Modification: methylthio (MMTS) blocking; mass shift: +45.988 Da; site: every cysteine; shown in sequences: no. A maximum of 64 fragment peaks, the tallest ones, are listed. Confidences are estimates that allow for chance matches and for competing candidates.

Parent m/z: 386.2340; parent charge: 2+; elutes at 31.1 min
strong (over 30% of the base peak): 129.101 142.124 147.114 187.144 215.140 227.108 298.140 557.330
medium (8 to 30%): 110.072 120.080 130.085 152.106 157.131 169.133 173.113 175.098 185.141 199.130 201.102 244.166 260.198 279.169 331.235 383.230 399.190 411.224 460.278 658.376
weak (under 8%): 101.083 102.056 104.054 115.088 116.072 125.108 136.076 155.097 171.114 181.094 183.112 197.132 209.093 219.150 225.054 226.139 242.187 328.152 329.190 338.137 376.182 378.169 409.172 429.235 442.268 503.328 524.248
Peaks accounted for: 102.056 [imm. E]; 129.101 [y1-H2O]; 130.085 [y1-NH3]; 147.114 [y1]; 187.144 [a2]; 215.140 [b2]; 242.187 [y2-H2O]; 260.198 [y2]; 279.169 [y5++]; 298.140 [internal PEA]; 328.152 [internal TPE]; 331.235 [y3]; 399.190 [internal TPEA]; 411.224 [internal PEAI]; 442.268 [y4-H2O]; 460.278 [y4]; 557.330 [y5]; 658.376 [y6]
Suggested sequence: ITPEAIK, probability 0.99
Mods: none
Precursor mass error: -0.5 ppm
Measured neutral mass: 770.453 Da

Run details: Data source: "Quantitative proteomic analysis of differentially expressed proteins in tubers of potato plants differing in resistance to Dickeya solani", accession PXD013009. Source organism: Solanum tuberosum. Sample conditions: material: tuber tissue. Enzymatic digestion was performed using trypsin. Data acquired on Q Exactive.